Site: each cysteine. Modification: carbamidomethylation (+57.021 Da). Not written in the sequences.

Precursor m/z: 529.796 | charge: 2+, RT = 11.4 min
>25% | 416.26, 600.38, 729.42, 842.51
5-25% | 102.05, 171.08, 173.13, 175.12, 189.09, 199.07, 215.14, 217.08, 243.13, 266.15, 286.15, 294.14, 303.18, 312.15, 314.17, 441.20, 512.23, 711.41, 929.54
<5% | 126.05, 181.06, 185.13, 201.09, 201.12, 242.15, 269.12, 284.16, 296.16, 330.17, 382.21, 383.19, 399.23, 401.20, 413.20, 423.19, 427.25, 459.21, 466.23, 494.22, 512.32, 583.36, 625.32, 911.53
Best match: ESLEALLQR
Match probability: 99%
Mods: none | Chemical formula: C45H79N13O16 | Calculated monoisotopic mass: 1057.5768 Da | Explained intensity: 91% | Backbone bonds with an ion: 7 of 8 | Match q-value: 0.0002 | Order not fixed by the main ion series: A5-L6
Peak assignments:
600.38,y5
729.42,y6
416.26,y3
842.51,y7
303.18,y2
711.41,y6-H2O
312.15,b3-H2O
199.07,b2-H2O
243.13,int(LE)
175.12,y1
441.20,b4-H2O
217.08,b2
102.05,a1
512.23,b5-H2O
314.17,int(LEA)
189.09,a2
286.15,y2-NH3
929.54,y8
173.13,int(SL-CO)
215.14,int(LE-CO)
330.17,b3
399.23,y3-NH3
201.12,int(SL)
583.36,y5-NH3
512.32,y4-NH3
201.09,int(EA)
242.15,int(LQ)
625.32,b6-H2O
459.21,b4
401.20,int(SLEA)
185.13,int(AL)
427.25,int(LEAL)
296.16,int(LEA-H2O)
911.53,y8-H2O

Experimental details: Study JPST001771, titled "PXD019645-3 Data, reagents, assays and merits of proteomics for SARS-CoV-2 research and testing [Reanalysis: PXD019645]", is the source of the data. Recorded for this sample: material: cells. Digestion of the proteins employed trypsin. MS used: Orbitrap Fusion Lumos.